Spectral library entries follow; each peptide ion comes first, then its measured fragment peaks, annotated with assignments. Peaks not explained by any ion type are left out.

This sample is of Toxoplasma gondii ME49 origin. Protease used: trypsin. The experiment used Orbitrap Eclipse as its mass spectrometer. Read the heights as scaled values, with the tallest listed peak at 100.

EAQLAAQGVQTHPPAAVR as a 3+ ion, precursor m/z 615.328
110.071 | 6 "Imm-H"
173.091 | 8 "a2"
175.118 | 10 "y1"
183.076 | 13 "b2-H2O"
200.102 | 13 "internal AQ"
201.087 | 3 "b2"
214.155 | 3 "internal QL-CO"
242.150 | 6 "internal QL"
285.155 | 4 "internal QGV"
305.688 | 4 "y6²⁺"
311.135 | 45 "b3-H2O"
328.198 | 4 "y3-NH3"
329.145 | 21 "b3"
424.220 | 11 "b4-H2O"
442.233 | 4 "b4"
488.767 | 3 "y9²⁺"
495.259 | 10 "b5-H2O"
513.314 | 7 "y5"
538.301 | 4 "y10²⁺"
566.816 | 18 "y11²⁺"
610.367 | 100 "y6"
621.840 | 7 "y12-H2O²⁺"
622.333 | 15 "y12-NH3²⁺"
630.842 | 10 "y12²⁺"
666.363 | 28 "y13²⁺"
666.863 | 33 "y13²⁺ M+1"
693.372 | 4 "y14-NH3²⁺"
701.881 | 23 "y14²⁺"
747.425 | 21 "y7"
758.420 | 13 "y15²⁺"
758.926 | 22 "y15²⁺ M+1"
848.470 | 17 "y8"
976.530 | 21 "y9"
1132.618 | 11 "y11"
Confidence: probable, 90%

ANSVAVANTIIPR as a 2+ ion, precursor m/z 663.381
175.119 | 12 "y1"
186.087 | 10 "b2"
242.150 | 5 "internal AVA"
255.109 | 22 "b3-H2O"
258.146 | 4 "internal SVA"
272.171 | 20 "y2"
273.119 | 11 "b3"
354.177 | 8 "b4-H2O"
385.256 | 9 "y3"
443.220 | 5 "b5"
713.433 | 22 "y6"
784.469 | 53 "y7"
883.538 | 49 "y8"
954.574 | 100 "y9"
1053.638 | 14 "y10"
1140.681 | 12 "y11"
Confidence: secure, 99%